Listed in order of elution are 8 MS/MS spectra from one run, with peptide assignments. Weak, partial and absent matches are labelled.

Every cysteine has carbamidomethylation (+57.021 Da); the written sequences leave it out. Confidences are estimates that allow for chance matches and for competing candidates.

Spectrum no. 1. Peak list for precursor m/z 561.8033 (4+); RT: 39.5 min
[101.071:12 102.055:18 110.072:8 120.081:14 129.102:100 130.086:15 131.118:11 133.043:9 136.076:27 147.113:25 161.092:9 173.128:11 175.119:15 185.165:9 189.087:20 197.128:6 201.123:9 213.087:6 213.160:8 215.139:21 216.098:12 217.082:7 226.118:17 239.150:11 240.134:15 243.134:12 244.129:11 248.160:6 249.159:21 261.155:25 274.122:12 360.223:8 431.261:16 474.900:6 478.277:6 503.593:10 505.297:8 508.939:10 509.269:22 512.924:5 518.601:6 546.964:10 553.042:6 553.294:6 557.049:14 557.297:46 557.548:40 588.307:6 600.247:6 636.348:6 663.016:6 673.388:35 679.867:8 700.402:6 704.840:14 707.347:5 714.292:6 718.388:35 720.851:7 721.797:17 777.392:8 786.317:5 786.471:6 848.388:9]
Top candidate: QKSEEELKDKNQLLEAVNK as its M+1 isotope
Estimated confidence: 0.90
Could also be: none
Cleavages seen: 9 of 18 | Residues the ladder does not order: Q1-K2, S3-L7, D9-Q12, L14-E15
Interpreted peaks:
101.071 → a1
102.055 → immonium E
120.081 → b2-H2O²⁺
129.102 → y1-H2O
130.086 → y1-NH3
147.113 → y1
239.150 → b2-H2O
240.134 → b2-NH3
244.129 → y2-NH3
261.155 → y2
360.223 → y3
431.261 → y4
557.049 → precursor-H2O⁴⁺
557.297 → precursor-NH3⁴⁺
557.548 → precursor-NH3⁴⁺ M+1
636.348 → y11²⁺
663.016 → y17³⁺
673.388 → y6
700.402 → y12²⁺
714.292 → b6-NH3
720.851 → b12-NH3²⁺
777.392 → b13-NH3²⁺
786.471 → y7

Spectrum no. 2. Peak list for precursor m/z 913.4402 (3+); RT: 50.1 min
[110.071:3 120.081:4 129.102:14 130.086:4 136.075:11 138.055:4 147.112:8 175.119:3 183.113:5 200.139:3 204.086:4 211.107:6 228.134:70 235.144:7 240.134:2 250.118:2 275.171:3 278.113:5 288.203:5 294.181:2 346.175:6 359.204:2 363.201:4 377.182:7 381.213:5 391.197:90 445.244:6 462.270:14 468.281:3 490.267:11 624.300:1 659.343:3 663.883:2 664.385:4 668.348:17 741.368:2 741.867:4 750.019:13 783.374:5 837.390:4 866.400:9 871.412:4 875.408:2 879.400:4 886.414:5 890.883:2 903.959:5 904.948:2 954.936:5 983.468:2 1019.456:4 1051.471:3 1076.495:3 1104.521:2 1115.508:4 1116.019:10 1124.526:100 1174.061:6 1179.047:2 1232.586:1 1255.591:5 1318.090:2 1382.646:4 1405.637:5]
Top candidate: LNYVPLEKQEEERQDGGQNESFK as its M+1 isotope
Estimated confidence: 0.90
Could also be: none
Cleavages seen: 12 of 22 | Residues the ladder does not order: P5-L6, Q9-D15, G16-Q18, N19-E20
Interpreted peaks:
120.081 → immonium F
129.102 → y1-H2O
130.086 → y1-NH3
136.075 → immonium Y
147.112 → y1
200.139 → a2
211.107 → b2-NH3
228.134 → b2
250.118 → internal NY-CO
278.113 → internal NY
294.181 → y2
363.201 → a3
377.182 → internal NYV
381.213 → y3
391.197 → b3
462.270 → a4
468.281 → internal PLEK
490.267 → b4
624.300 → y5
866.400 → y8
875.408 → y22³⁺
890.883 → y15²⁺
954.936 → y16²⁺
1019.456 → y17²⁺
1116.019 → y19-NH3²⁺
1124.526 → y19²⁺
1174.061 → y20²⁺
1179.047 → b20²⁺
1255.591 → y21²⁺

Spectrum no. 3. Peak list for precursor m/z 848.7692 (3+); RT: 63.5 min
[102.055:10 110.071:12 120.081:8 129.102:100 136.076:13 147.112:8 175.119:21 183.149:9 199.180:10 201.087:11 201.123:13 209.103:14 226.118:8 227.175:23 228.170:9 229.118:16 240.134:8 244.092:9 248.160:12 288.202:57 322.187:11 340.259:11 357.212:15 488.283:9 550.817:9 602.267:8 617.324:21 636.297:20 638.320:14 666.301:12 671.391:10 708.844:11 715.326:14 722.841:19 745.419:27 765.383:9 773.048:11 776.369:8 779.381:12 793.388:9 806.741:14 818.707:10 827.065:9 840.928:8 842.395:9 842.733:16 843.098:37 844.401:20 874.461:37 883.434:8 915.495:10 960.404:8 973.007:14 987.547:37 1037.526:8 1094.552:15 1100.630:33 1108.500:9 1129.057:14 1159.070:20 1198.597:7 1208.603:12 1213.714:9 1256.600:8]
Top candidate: KVENEDMNKDQILLEKEAELR
Estimated confidence: 0.99
Could also be: none
Precursor error: -1.7 ppm | Cleavages seen: 17 of 20 | Residues the ladder does not order: M7-N8, K9-D10, A18-E19
Interpreted peaks:
102.055 → immonium E
175.119 → y1
199.180 → internal IL-CO
201.087 → internal EA
201.123 → internal VE-CO
227.175 → internal IL
228.170 → b2
229.118 → internal VE
244.092 → internal EN
288.202 → y2
340.259 → internal ILL
357.212 → b3
488.283 → y4
550.817 → y9²⁺
602.267 → b10²⁺
617.324 → y5
666.301 → b11²⁺
671.391 → y11²⁺
715.326 → b6
722.841 → b12²⁺
745.419 → y6
773.048 → y19³⁺
779.381 → b13²⁺
843.098 → precursor-NH3³⁺
874.461 → y7
915.495 → y15²⁺
960.404 → b8
973.007 → y16²⁺
987.547 → y8
1037.526 → y17²⁺
1094.552 → y18²⁺
1100.630 → y9
1129.057 → b19²⁺
1159.070 → y19²⁺
1208.603 → y20²⁺
1213.714 → y10

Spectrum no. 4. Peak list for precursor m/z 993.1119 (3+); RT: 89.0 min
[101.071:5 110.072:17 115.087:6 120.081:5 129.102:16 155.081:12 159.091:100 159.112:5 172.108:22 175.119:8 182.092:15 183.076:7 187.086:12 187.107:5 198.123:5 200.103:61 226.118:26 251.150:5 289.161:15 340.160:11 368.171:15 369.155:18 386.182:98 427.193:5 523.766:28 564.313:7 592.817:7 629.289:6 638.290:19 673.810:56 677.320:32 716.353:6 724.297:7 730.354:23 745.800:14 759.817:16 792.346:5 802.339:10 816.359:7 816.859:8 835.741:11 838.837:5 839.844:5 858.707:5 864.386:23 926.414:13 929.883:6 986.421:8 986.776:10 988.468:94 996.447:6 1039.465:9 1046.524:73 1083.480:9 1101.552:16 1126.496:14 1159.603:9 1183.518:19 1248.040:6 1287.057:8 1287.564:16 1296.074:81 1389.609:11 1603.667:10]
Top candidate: QAWPQNSSSCGTEGTFHLPVDTGTENR as its M+1 isotope
Estimated confidence: 0.90
Could also be: none
Cleavages seen: 11 of 26 | Residues the ladder does not order: Q1-A2, P4-Q5, S9-H17, P19-V20, T22-E25
Interpreted peaks:
101.071 → a1
110.072 → immonium H
120.081 → immonium F
159.091 → immonium W
172.108 → a2
175.119 → y1
182.092 → b2-H2O
183.076 → b2-NH3
198.123 → internal PQ-CO
200.103 → b2
226.118 → internal PQ
251.150 → internal HL
289.161 → y2
340.160 → internal PQN
368.171 → b3-H2O
369.155 → b3-NH3
386.182 → b3
427.193 → internal PQNS
677.320 → y6
792.346 → y7
864.386 → y24³⁺
926.414 → y25³⁺
929.883 → b17-NH3²⁺
986.776 → precursor-H2O³⁺
988.468 → y9
1039.465 → y19²⁺
1101.552 → y10
1126.496 → y21²⁺
1183.518 → y22²⁺
1287.057 → y24-H2O²⁺
1287.564 → y24-NH3²⁺
1296.074 → y24²⁺

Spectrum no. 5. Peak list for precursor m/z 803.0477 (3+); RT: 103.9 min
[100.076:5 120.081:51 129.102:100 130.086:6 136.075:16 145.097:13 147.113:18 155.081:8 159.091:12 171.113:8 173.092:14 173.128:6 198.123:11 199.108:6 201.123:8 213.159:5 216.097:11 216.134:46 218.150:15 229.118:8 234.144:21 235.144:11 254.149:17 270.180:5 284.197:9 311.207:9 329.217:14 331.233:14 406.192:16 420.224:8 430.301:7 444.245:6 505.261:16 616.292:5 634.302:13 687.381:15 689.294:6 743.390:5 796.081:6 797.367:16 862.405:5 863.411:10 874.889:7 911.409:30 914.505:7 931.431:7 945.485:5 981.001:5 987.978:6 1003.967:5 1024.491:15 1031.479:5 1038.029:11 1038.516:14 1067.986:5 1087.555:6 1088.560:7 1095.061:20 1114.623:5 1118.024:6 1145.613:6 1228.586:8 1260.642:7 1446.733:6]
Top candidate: ATVECVKDQFGFINYEVGDSK as its M+1 isotope
Estimated confidence: 0.90
Could also be: none
Cleavages seen: 12 of 20 | Residues the ladder does not order: A1-T2, E4-Q9, G11-F12, G18-D19
Interpreted peaks:
120.081 → immonium F
129.102 → y1-H2O
130.086 → y1-NH3
136.075 → immonium Y
145.097 → a2
147.113 → y1
155.081 → b2-H2O
173.092 → b2
173.128 → internal TV-CO
201.123 → internal TV
216.134 → y2-H2O
229.118 → internal VE
234.144 → y2
254.149 → b3-H2O
406.192 → y4
505.261 → y5
616.292 → y6-H2O
634.302 → y6
797.367 → y7
911.409 → y8
1024.491 → y9
1031.479 → b9
1067.986 → y18²⁺
1228.586 → y11
Likely co-fragmented peptide: SKLDAEVSKWDDSGNDIIVLAK (3+), giving y2 218.150, b3 329.217, y3 331.233, y4 430.301, b4 444.245, b7 743.390

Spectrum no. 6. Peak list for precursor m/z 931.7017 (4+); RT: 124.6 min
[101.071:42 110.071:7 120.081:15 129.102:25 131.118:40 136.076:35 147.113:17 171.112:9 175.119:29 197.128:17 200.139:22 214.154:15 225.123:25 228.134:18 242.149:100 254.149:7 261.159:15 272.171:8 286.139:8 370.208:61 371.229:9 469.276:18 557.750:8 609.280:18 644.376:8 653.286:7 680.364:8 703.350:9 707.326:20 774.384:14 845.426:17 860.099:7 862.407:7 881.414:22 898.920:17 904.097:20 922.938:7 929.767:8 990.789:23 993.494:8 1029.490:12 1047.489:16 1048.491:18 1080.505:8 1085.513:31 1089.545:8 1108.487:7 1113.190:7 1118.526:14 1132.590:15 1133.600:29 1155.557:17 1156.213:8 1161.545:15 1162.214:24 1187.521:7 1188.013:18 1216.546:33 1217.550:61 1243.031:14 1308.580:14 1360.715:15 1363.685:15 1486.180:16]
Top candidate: LQQVNGLGQGLIQSAGKDCDVQGLEHDMEEINAR as its M+1 isotope
Estimated confidence: 0.45
Could also be: LQQVNGLGQGLIQ[Deamidated]SAGKDCDVQGLEHDMEEINAR (confidence 0.30); LQQVN[Deamidated]GLGQGLIQSAGKDCDVQGLEHDMEEINAR (confidence 0.05); LQQVNGLGQ[Deamidated]GLIQSAGKDCDVQGLEHDMEEINAR (confidence 0.05)
Interpreted peaks for the first candidate:
101.071 → immonium Q
110.071 → immonium H
175.119 → y1
214.154 → a2
225.123 → b2-NH3
228.134 → internal GLG
242.149 → b2
370.208 → b3
469.276 → b4
557.750 → y9²⁺
707.326 → y12²⁺
862.407 → y7
990.789 → y27³⁺
1047.489 → y29³⁺
1085.513 → y30³⁺
1108.487 → y19²⁺
1118.526 → y31³⁺
1187.521 → y21²⁺
1188.013 → y21²⁺ M+1
1243.031 → y22-NH3²⁺

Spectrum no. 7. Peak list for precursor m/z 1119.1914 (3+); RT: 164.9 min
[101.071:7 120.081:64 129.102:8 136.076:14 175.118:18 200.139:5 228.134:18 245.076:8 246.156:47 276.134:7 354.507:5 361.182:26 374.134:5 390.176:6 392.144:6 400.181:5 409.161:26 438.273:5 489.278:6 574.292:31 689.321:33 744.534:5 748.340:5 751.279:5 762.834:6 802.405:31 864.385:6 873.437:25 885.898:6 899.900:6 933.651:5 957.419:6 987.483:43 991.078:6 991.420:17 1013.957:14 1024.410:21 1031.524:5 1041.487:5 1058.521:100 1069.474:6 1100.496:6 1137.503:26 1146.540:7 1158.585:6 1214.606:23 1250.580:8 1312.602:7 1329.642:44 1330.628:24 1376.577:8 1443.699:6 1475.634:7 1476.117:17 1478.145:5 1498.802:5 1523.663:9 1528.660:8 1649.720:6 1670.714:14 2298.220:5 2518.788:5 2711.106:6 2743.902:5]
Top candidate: VGPDTERIYDDDFFQNLDGVANALDNVDAR as its M+1 isotope
Estimated confidence: 0.85
Could also be: none
Cleavages seen: 17 of 29 | Residues the ladder does not order: V1-Y9, N16-L17, G19-V20, N26-V27
Interpreted peaks:
101.071 → immonium Q
120.081 → immonium F
129.102 → a2
136.076 → immonium Y
175.118 → y1
200.139 → internal NL-CO
228.134 → internal NL
246.156 → y2
276.134 → internal FQ
361.182 → y3
390.176 → internal FQN
400.181 → internal NLDG
574.292 → y5
689.321 → y6
802.405 → y7
873.437 → y8
899.900 → b15²⁺
987.483 → y9
1031.524 → b9
1041.487 → y10-NH3
1058.521 → y10
1146.540 → b10
1214.606 → y12
1312.602 → y13-NH3
1329.642 → y13
1376.577 → b12
1523.663 → b13
1670.714 → b14

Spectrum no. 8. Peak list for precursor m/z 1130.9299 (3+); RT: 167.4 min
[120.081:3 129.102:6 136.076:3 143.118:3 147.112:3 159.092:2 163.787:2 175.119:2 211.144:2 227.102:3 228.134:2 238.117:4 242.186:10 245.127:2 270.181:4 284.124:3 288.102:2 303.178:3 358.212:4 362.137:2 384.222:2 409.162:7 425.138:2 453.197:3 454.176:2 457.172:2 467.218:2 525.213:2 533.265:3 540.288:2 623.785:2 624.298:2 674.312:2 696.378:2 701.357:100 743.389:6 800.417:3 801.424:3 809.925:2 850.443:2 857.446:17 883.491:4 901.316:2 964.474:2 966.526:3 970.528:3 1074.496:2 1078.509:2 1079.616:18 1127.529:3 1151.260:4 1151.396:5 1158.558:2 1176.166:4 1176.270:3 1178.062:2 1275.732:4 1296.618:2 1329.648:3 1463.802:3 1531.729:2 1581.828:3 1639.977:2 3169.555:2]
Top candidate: IPLPLDSFPVPVSTPEGLGTSSNN[Deamidated]LGVPATEQR
Estimated confidence: 0.40
Could also be: IPLPLDSFPVPVSTPEGLGTSSN[Deamidated]NLGVPATEQR (confidence 0.35); IPLPLDSFPVPVSTPEGLGTSSNNLGVPATEQR as its M+1 isotope (confidence 0.15)
Interpreted peaks for the first candidate:
120.081 → immonium F
175.119 → y1
211.144 → b2
227.102 → internal PE
228.134 → internal GLG
245.127 → internal FP
270.181 → internal LGV
284.124 → internal PEG
303.178 → y2
533.265 → y4
701.357 → y6
800.417 → y7
857.446 → y8
883.491 → b8
964.474 → y19²⁺
970.528 → y9
1079.616 → b10
1275.732 → b12
1463.802 → b14
1531.729 → y15

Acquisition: The origin of the sample is Homo sapiens. Recorded for this sample: method: strong cation exchange fractionation; extract: strong cation exchange peptide fraction; fraction: SCX fraction 5. Protease used: trypsin. Fragmentation was done with HCD.